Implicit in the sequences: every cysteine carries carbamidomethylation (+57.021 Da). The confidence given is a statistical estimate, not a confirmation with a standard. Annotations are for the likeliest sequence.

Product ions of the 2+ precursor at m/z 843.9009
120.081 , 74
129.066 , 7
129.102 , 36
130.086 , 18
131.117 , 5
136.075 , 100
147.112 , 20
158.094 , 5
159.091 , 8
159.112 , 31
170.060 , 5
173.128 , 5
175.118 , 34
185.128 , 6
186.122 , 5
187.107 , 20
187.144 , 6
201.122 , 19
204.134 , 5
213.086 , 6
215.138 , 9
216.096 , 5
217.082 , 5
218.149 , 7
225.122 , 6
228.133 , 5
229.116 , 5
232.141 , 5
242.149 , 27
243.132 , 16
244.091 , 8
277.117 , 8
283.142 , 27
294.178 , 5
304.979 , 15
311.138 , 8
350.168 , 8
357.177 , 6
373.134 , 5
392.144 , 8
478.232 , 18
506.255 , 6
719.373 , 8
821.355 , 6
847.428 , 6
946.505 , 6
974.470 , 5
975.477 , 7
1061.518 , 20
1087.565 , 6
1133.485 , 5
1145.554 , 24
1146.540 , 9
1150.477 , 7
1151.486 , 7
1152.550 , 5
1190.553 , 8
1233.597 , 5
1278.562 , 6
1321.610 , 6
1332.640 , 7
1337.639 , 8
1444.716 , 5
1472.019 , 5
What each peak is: 147.112 [y1 +K], 218.149 [y2 +A], 478.232 [y4 +ME], 719.373 [y6 +LQ], 847.428 [y7 +Q], 946.505 [y8 +V], 1061.518 [y9 +D], 1190.553 [y10 +E], 1337.639 [y11 +F], 187.107 [b2 +SV], 350.168 [b3 +Y], 129.102 [y1-H2O], 130.086 [y1-NH3], 201.122 [y2-NH3], 159.112 [a2], 228.133 [internal VQ], 242.149 [internal QL], 277.117 [internal FE], 283.142 [internal YF-CO], 311.138 [internal YF], 392.144 [internal FED], 120.081 [imm F], 136.075 [imm Y]
Matches:
  SVYFEDVQLQMEAK | 99%
Modifications: none
Calculated monoisotopic mass: 1685.7971 Da
Precursor mass error: -5.8 ppm
Share of listed intensity explained: 62%
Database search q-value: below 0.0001
Protein's organism: Mus musculus
Measured neutral mass: 1685.787 Da
Order not fixed by the main ion series: S1-V2, L9-Q10, M11-E12

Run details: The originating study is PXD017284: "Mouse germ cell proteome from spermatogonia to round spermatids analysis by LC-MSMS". This one is from Mus musculus. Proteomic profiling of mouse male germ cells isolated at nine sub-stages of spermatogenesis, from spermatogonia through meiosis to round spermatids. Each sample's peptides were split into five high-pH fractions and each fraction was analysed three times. Sample details: material: male germ cells; fraction: fraction 1. Digestion: trypsin. MS/MS on Q Exactive HF, fragmentation by HCD.